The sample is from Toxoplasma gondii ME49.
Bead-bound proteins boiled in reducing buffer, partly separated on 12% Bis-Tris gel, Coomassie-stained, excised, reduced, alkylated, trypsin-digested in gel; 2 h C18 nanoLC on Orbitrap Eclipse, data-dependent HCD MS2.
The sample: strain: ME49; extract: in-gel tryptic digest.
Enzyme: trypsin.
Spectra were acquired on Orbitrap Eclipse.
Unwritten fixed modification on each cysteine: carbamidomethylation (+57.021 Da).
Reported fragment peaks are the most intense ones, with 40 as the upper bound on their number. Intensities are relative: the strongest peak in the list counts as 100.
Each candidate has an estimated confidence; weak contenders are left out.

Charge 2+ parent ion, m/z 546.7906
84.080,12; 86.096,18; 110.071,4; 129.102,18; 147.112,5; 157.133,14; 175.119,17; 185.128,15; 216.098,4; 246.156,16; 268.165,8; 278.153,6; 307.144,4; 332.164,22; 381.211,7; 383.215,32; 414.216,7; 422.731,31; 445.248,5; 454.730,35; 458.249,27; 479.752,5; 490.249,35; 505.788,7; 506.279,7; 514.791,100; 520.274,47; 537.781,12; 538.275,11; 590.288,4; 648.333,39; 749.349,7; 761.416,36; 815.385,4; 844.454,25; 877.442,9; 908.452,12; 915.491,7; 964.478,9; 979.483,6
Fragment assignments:
175.119  y1
246.156  y2
383.215  y3
520.274  y4
648.333  y5
761.416  y6
381.211  y6²⁺
908.452  y7
454.730  y7²⁺
979.483  y8
490.249  y8²⁺
185.128  b2
332.164  b3
445.248  b4
844.454  y7-CH4SO
422.731  y7-CH4SO²⁺
915.491  y8-CH4SO
458.249  y8-CH4SO²⁺
268.165  b3-CH4SO
157.133  a2
514.791  prec-CH4SO²⁺
537.781  prec-H2O²⁺
538.275  prec-NH3²⁺
86.096  imm L/I
110.071  imm H
Putative peptide: LAM(+15.99)LQHHAR 0.99
Formula: C46H77N17O12S | Calculated mass: 1091.5658 Da | Precursor error: +0.7 ppm | Backbone bonds with an ion: 8 of 8 | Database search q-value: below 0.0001 | Protein: Myosin F (TGME49_278870, A0A125YRU2) | Residues: 1454-1462 | Species: Toxoplasma gondii | Neutral mass: 1091.567 Da | Residues the ladder does not order: none